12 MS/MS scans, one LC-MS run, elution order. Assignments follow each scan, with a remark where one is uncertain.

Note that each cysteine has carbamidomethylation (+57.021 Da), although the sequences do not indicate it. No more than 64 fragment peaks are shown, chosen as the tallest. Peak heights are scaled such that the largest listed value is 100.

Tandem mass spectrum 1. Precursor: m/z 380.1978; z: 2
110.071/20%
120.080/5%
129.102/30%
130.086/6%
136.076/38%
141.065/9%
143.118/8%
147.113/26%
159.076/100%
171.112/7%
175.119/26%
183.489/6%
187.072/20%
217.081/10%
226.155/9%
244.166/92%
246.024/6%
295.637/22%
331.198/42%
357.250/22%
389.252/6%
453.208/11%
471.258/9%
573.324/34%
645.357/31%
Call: DASELPK
How sure: 75%
Annotation: 159.076 is a2, 244.166 is y2, 573.324 is y5, 129.102 is y1-H2O, 147.113 is y1, 357.250 is y3, 187.072 is b2, 217.081 is int SE, 226.155 is y2-H2O, 130.086 is y1-NH3

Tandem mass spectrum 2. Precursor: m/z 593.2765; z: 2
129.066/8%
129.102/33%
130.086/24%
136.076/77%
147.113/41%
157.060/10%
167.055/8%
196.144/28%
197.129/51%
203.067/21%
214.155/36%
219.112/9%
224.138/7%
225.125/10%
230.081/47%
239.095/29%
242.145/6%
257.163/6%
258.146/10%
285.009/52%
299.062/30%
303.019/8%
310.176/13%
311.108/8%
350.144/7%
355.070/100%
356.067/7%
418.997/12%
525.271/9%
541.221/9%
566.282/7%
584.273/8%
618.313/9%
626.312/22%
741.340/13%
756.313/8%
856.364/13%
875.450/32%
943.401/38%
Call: QLSDDTNTYK picked at isotope +1
How sure: 90%
PTMs: none; Molecular formula: C49H77N13O21; Share of listed intensity explained: 41%
Annotation: 136.076 is immonium Y, 147.113 is y1, 943.401 is y8, 214.155 is a2, 129.102 is y1-H2O, 130.086 is y1-NH3, 626.312 is y5, 856.364 is y7, 310.176 is y2, 741.340 is y6, 225.125 is b2-NH3, 525.271 is y4, 541.221 is b5-H2O, 756.313 is b7-H2O, 224.138 is b2-H2O

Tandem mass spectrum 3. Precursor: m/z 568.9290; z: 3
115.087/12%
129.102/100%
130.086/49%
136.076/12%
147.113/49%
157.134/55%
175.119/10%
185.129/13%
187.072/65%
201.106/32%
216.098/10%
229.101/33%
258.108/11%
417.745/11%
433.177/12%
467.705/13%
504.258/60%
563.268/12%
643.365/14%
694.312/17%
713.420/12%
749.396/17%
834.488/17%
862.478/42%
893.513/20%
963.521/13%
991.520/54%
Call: no reliable match

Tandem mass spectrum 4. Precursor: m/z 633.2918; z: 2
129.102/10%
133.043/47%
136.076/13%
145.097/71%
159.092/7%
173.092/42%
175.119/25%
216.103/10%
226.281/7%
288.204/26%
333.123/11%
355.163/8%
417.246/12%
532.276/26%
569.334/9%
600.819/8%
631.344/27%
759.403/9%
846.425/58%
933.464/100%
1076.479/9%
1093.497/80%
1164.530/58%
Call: TAM(ox)NM(ox)YPHIR
How sure: 55%
Annotation: 1093.497 is y8, 145.097 is a2, 1164.530 is y9, 173.092 is b2, 288.204 is y2, 175.119 is y1, 136.076 is immonium Y, 333.123 is int AM(ox)N

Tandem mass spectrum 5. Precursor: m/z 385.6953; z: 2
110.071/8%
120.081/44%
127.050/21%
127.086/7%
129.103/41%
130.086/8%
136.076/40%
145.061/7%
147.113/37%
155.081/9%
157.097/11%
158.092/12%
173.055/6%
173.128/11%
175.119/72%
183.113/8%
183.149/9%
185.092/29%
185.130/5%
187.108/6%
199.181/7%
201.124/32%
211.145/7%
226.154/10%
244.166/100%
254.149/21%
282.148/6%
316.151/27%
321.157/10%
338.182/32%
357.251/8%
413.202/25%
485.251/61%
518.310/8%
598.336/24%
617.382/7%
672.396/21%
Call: unidentified

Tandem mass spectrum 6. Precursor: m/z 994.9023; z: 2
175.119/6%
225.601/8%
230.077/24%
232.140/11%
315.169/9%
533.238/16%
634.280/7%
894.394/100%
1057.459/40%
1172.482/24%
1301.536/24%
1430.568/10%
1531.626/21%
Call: unassigned

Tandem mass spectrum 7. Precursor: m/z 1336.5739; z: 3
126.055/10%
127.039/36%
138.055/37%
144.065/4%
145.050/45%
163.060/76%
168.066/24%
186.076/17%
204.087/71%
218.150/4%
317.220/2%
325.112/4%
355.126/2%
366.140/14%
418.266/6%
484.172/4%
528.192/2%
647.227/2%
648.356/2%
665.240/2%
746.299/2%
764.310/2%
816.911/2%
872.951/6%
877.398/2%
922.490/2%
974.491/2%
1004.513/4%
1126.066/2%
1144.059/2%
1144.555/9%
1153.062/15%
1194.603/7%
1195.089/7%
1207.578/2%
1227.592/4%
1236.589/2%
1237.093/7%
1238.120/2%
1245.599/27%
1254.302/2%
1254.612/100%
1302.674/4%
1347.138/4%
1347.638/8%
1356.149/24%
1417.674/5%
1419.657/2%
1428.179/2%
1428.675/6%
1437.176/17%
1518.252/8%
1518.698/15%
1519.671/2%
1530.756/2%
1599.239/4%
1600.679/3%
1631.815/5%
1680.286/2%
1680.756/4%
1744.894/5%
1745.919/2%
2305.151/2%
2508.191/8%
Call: unknown

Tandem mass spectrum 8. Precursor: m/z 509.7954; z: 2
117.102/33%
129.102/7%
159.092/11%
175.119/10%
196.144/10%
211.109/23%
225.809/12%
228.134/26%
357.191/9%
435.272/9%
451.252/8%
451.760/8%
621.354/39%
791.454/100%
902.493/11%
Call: VQGLWLFR
How sure: 80%
Annotation: 791.454 is y6, 621.354 is y4, 228.134 is b2, 211.109 is b2-NH3, 902.493 is y7-NH3, 159.092 is immonium W, 175.119 is y1, 435.272 is y3, 357.191 is int GLW

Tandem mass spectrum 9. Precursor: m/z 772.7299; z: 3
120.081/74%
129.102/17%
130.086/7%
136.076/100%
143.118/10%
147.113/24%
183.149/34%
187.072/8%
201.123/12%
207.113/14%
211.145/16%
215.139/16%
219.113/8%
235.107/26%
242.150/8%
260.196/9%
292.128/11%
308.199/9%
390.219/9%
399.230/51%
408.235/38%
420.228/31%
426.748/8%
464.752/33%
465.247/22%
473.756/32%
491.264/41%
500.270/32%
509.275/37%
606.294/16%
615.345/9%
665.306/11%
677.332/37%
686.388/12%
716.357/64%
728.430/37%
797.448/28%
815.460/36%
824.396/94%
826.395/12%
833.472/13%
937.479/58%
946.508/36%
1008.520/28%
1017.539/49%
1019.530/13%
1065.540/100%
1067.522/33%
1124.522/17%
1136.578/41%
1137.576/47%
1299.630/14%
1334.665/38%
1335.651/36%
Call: unknown

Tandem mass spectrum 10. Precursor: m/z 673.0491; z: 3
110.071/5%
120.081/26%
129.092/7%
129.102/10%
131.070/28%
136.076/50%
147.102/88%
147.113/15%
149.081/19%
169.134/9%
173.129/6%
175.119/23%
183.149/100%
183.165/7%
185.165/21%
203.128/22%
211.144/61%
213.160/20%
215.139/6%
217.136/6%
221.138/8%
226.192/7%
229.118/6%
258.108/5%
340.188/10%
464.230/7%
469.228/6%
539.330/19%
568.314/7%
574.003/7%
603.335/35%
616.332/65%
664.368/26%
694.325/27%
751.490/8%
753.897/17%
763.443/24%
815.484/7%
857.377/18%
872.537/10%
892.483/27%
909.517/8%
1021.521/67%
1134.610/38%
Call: no peptide assigned

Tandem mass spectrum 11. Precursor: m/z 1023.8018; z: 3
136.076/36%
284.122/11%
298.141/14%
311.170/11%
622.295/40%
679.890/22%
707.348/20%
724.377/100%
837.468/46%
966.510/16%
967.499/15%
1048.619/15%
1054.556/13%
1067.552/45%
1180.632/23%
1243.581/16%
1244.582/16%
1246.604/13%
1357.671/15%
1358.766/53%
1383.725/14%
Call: no reliable match

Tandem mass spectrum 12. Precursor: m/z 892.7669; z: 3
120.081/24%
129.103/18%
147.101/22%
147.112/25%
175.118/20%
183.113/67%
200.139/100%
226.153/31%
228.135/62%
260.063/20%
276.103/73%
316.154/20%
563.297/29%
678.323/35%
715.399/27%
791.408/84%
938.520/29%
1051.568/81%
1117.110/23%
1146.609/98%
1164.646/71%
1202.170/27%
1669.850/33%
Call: QVLSDYGNMSSACVLFILDEMRK
How sure: 90%
PTMs: only the fixed ones; Molecular formula: C115H186N30O37S3; Share of listed intensity explained: 52%; Organism: Solanum lycopersicum
Annotation: 200.139 is a2, 791.408 is y6, 1051.568 is y8, 1164.646 is y9, 228.135 is b2, 678.323 is y5, 563.297 is y4, 147.112 is y1, 120.081 is immonium F, 129.103 is y1-H2O

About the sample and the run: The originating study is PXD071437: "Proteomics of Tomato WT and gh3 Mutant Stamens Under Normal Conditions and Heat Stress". The sample was prepared from Solanum lycopersicum. Digested with trypsin. Instrument: Q Exactive.